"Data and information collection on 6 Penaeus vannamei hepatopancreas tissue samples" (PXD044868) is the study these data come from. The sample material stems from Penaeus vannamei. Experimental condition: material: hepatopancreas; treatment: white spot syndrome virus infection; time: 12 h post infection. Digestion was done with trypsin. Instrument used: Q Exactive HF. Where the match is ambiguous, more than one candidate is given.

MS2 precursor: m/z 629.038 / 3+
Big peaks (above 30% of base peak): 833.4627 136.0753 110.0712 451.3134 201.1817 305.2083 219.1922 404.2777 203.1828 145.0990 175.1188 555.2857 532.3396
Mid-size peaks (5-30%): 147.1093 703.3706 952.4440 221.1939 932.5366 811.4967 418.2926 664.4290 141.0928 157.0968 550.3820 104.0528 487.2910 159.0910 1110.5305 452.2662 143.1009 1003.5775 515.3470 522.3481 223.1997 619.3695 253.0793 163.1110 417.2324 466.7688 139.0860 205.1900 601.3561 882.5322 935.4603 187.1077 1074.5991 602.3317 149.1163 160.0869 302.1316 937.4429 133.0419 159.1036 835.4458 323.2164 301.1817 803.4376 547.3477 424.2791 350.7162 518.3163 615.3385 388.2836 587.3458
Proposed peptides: {"(itraq8)-VQSVDVAAFNK(itraq8)V": "99%"}
Modified residues: an iTRAQ 8-plex tag on the N-terminus and an iTRAQ 8-plex tag on K11 | Elemental formula: C71[13C]14H141N21[15N]2O24 | Monoisotopic mass: 1884.0930 Da | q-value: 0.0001 | Source protein: Elongation factor 1-beta (C7M84_016369, A0A3R7Q0U5) | Residues: 208-219 | Measured neutral mass: 1884.092 Da | Order not fixed by the main ion series: V4-D5, K11-V12
Ion assignments: {"550.3820": "y(2)", "664.4290": "y(3)", "811.4967": "y(4)", "882.5322": "y(5)", "404.2777": "b(1)", "532.3396": "b(2)", "619.3695": "b(3)", "833.4627": "b(5)", "932.5366": "b(6)", "1003.5775": "b(7)", "1074.5991": "b(8)", "518.3163": "y(7)-NH3²⁺", "601.3561": "b(3)-H2O", "302.1316": "int SVD"}